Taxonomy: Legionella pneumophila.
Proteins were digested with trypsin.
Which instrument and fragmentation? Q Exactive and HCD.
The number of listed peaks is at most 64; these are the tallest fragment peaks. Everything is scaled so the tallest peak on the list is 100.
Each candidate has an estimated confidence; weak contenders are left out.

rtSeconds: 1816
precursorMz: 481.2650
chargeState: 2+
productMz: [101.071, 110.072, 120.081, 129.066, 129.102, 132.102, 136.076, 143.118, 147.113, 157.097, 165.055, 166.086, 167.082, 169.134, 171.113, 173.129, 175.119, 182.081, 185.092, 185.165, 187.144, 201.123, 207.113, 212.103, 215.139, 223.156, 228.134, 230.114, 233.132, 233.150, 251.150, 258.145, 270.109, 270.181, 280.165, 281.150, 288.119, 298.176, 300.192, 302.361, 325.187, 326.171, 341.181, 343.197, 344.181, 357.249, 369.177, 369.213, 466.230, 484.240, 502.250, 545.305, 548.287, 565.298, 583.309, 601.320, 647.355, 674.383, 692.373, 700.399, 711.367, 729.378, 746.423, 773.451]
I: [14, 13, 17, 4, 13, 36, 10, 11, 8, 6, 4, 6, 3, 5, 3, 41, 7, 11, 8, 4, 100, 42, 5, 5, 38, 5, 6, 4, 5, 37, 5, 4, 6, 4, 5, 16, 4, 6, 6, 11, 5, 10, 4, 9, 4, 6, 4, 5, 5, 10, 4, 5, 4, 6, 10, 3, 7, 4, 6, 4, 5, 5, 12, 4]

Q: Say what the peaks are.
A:
132.102 → y1+ +L
233.150 → y2+ +T
215.139 → b2+ +TL
344.181 → b3+ +E
502.250 → b5+ +GT
601.320 → b6+ +V
729.378 → b7+ +Q
343.197 → y3-H2O+
326.171 → b3-H2O+
484.240 → b5-H2O+
583.309 → b6-H2O+
711.367 → b7-H2O+
187.144 → a2+
173.129 → int. TV-CO
201.123 → int. TV
212.103 → int. QT-H2O
228.134 → int. VQ
230.114 → int. QT
258.145 → int. GTV
270.109 → int. EGT-H2O
288.119 → int. EGT
101.071 → immonium Q

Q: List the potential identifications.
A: TLEGTVQTL
P(correct): 0.99

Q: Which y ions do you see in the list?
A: y1 and y2.